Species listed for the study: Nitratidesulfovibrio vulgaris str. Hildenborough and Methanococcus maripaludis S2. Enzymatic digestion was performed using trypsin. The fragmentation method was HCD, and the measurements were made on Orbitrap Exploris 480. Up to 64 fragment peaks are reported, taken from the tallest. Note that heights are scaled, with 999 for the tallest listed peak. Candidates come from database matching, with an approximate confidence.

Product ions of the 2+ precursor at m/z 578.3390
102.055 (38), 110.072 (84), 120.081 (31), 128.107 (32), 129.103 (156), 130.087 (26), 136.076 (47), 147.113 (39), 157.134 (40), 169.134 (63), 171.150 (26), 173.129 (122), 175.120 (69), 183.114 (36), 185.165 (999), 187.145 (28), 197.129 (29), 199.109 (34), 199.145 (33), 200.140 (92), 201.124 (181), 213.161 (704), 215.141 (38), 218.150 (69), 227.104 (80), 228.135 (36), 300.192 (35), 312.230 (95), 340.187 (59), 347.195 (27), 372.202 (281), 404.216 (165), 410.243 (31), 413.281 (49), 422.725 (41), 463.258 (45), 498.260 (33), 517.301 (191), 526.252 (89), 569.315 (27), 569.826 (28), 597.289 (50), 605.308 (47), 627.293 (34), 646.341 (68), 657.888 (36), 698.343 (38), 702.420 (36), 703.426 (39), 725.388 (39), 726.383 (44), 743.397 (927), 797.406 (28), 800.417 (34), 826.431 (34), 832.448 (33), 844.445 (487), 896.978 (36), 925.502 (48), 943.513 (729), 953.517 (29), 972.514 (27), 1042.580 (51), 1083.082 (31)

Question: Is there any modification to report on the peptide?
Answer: No modifications to list.

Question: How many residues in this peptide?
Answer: The peptide has 11 residues.

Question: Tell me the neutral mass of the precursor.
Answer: 1154.663 Da, calculated as (m/z − 1.00728) × 2.

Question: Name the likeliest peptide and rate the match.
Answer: LVVTPEIGEAK
Est. probability: 99%
Other candidates: none

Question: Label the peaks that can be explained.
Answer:
147.113 → y1
218.150 → y2
347.195 → y3
404.216 → y4
517.301 → y5
646.341 → y6
743.397 → y7
372.202 → y7++
844.445 → y8
422.725 → y8++
943.513 → y9
1042.580 → y10
213.161 → b2
312.230 → b3
413.281 → b4
129.103 → y1-H2O
130.087 → y1-NH3
200.140 → y2-H2O
201.124 → y2-NH3
725.388 → y7-H2O
826.431 → y8-H2O
925.502 → y9-H2O
463.258 → y9-H2O++
185.165 → a2
569.826 → precursor-NH3++
171.150 → internal-VV-CO
199.109 → internal-TP
199.145 → internal-VV
227.104 → internal-PE
300.192 → internal-VVT
340.187 → internal-PEI
526.252 → internal-PEIGE
597.289 → internal-PEIGEA
102.055 → immonium E

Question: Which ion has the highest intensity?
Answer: m/z 185.165: a2, the first 2 residues (LV), charge 1+, minus CO.

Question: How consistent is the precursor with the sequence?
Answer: The calculated m/z equals 578.3346; accordingly, the error equals +7.6 ppm.

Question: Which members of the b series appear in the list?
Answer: b2, b3 and b4.